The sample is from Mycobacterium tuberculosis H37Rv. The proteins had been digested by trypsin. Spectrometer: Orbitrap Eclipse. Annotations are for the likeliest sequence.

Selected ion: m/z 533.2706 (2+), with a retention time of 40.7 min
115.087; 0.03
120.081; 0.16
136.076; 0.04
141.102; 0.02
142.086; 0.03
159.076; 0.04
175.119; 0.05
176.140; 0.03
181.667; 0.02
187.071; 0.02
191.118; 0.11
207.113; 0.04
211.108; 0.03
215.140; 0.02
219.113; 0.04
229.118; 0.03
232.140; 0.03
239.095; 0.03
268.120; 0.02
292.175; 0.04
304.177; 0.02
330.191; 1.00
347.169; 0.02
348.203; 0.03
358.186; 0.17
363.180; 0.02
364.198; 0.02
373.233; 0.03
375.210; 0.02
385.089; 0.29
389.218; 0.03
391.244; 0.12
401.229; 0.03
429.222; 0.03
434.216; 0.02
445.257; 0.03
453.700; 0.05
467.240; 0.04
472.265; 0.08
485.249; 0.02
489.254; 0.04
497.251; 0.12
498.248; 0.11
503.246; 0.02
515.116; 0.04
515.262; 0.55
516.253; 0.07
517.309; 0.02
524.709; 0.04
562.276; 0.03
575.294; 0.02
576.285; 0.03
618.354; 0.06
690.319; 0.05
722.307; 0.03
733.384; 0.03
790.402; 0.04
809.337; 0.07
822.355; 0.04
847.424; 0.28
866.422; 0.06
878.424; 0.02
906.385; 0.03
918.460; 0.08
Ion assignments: [(175.12, "y1"), (517.31, "y4"), (618.35, "y5"), (733.38, "y6"), (790.40, "y7"), (847.42, "y8"), (918.46, "y9"), (219.11, "b2"), (358.19, "y6-H2O++"), (191.12, "a2"), (120.08, "imm F")]
What it could be:
1. FAGGDTTLQR: 99%
PTMs: none
Chemical formula: C45H72N14O16
Intensity explained: 21%
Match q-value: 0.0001
Taxon: Mycobacterium tuberculosis
Measured neutral mass: 1064.527 Da
Looks chimeric with: C[Carbamidomethyl]PSC[Carbamidomethyl]QAGMR (2+), giving y3 363.18, y4 434.22, y5 562.28, y6 722.31, y7 809.34, y8 906.39